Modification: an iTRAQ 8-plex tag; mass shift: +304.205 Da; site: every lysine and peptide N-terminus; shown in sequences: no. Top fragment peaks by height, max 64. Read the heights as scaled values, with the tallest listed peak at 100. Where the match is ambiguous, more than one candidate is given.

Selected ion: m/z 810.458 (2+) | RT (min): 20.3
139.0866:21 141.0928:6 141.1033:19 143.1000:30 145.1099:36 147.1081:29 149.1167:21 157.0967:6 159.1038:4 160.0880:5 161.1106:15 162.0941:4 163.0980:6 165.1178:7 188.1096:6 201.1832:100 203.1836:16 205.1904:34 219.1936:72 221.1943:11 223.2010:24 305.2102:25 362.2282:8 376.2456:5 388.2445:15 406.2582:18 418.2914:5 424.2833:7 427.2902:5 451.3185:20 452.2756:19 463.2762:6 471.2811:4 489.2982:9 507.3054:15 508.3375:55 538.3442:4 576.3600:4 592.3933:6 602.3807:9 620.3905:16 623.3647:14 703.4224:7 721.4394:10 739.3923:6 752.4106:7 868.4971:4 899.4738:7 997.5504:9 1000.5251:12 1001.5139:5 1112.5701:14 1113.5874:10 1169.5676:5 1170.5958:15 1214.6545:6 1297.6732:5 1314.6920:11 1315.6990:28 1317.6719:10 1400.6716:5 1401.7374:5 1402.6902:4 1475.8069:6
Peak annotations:
y1 451.3185
y2 508.3375
y3 623.3647
y4 752.4106
y5 899.4738
y6 1000.5251
y8 1214.6545
b1 406.2582
b2 507.3054
b3 620.3905
b4 721.4394
b5 868.4971
b6 997.5504
b7 1112.5701
b2-H2O 489.2982
b3-H2O 602.3807
b4-H2O 703.4224
a3 592.3933
tag ion 305.2102
Proposed sequence: TTITFEN[+0.9840]GK
ID confidence: very strong
Close rivals: -
Modified residues: deamidation on N7; Molecular formula: C58[13C]14H118N16[15N]2O23; Explained intensity: 28%; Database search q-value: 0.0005; Measured neutral mass: 1618.901 Da; Order not shown by the fragments: none

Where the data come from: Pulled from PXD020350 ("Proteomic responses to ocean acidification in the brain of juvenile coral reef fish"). The sample was sourced from Acanthochromis polyacanthus. Proteolysis: trypsin. Recorded on Q Exactive HF.